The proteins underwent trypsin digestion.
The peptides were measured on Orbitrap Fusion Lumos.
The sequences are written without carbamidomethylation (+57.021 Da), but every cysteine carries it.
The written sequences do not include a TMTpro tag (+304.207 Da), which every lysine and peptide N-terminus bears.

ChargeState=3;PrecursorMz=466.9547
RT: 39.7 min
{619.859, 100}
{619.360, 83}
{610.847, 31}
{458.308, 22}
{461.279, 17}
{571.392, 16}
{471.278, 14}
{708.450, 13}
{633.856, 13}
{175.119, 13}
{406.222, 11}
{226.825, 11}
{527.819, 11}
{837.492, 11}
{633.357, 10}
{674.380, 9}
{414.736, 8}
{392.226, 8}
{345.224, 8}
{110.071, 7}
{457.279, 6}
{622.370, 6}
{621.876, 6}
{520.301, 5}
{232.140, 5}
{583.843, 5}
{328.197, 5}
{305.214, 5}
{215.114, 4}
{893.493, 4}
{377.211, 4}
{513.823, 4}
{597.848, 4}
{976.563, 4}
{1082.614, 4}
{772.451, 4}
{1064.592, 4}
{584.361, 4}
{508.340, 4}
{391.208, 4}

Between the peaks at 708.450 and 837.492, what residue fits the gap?
The peaks are 129.042 apart, matching glutamate (E) with residue mass 129.043.

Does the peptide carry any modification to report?
No, there is none to report.

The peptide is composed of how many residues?
9 residues in total.

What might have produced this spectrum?
TREHILLGR - 99%

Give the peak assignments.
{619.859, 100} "none"
{619.360, 83} "none"
{610.847, 31} "none"
{458.308, 22} "y4"
{461.279, 17} "p-NH3(3+)"
{571.392, 16} "y5"
{471.278, 14} "b5(2+)"
{708.450, 13} "y6"
{633.856, 13} "none"
{175.119, 13} "y1"
{406.222, 11} "b4-NH3(2+)"
{226.825, 11} "none"
{527.819, 11} "b6(2+)"
{837.492, 11} "y7"
{633.357, 10} "none"
{674.380, 9} "b3-NH3"
{414.736, 8} "b4(2+)"
{392.226, 8} "none"
{345.224, 8} "y3"
{110.071, 7} "imm. H"
{457.279, 6} "none"
{622.370, 6} "none"
{621.876, 6} "none"
{520.301, 5} "none"
{232.140, 5} "y2"
{583.843, 5} "none"
{328.197, 5} "y3-NH3"
{305.214, 5} "tag ion"
{215.114, 4} "y2-NH3"
{893.493, 4} "none"
{377.211, 4} "none"
{513.823, 4} "none"
{597.848, 4} "none"
{976.563, 4} "y8-NH3"
{1082.614, 4} "none"
{772.451, 4} "none"
{1064.592, 4} "none"
{584.361, 4} "b7(2+)"
{508.340, 4} "none"
{391.208, 4} "none"

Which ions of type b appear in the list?
b4, b5, b6 and b7.

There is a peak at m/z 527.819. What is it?
m/z 527.819 is due to b6(2+), that is, the first 6 residues (TREHIL), charge 2+.